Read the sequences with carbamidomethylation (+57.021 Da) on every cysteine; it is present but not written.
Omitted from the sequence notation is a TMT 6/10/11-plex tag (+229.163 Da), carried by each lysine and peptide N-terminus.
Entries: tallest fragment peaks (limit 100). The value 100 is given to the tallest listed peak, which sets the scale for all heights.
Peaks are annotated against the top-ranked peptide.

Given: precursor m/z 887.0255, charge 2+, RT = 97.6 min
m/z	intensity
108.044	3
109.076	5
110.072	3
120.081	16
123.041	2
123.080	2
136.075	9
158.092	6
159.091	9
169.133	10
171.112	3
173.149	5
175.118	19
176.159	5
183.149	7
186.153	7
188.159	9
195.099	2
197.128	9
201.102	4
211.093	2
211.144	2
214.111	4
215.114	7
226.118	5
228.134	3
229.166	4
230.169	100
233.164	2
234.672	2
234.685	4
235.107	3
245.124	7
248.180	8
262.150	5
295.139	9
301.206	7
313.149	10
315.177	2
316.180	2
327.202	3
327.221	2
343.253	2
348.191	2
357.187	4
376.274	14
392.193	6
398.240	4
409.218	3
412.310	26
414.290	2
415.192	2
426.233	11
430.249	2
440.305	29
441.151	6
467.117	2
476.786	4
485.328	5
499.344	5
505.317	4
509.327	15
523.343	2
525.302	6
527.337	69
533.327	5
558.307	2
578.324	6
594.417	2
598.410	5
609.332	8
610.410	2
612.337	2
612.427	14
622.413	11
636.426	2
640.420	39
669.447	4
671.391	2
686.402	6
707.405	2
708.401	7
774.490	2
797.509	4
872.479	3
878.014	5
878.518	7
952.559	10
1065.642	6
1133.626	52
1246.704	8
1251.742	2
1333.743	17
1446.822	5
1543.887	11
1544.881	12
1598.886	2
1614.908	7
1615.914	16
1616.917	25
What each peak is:
- 230.169: whole tag
- 527.337: b3
- 1133.626: y10
- 640.420: b4
- 440.305: b2
- 412.310: a2
- 175.118: y1
- 1333.743: y12
- 120.081: imm F
- 509.327: b3-H2O
- 612.427: a4
- 426.233: int(IPTN)
- 622.413: b4-H2O
- 313.149: int(PTN)
- 952.559: b7
- 295.139: int(PTN-H2O)
- 609.332: y5
- 1246.704: y11
- 708.401: y6
- 245.124: y2-NH3
- 878.518: precursor-NH3++
- 183.149: int(IP-CO)
- 525.302: int(PTNLV)
- 158.092: y1-NH3
- 1065.642: b8
- 392.193: y3-NH3
- 1446.822: y13
- 262.150: y2
- 878.014: precursor-H2O++
- 499.344: a3
- 235.107: int(FS)
- 409.218: y3
- 228.134: int(NL)
- 327.202: int(NLV)
- 327.221: b1
- 558.307: y10-H2O++
- 211.144: int(IP)
- 1251.742: b10
- 348.191: int(SLF)
Matches:
1) PISIPTNLVSLFSR, 99%
Mass error: -2.0 ppm | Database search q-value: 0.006 | From protein: Protein PAT1 homolog 1 (Patl1, Q3TC46) | Protein positions: 736-749 | Neutral mass: 1772.036 Da | Order not shown by the fragments: P5-N7

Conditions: Sampled organism(s): Mus musculus. Experimental condition: material: CD4+ T cell blasts; extract: streptavidin affinity purification; mixed: p110δ-AviTag vs control pull-down, unstimulated vs TCR-stimulated. Cleaved with trypsin. Instrument: Q Exactive Plus, HCD.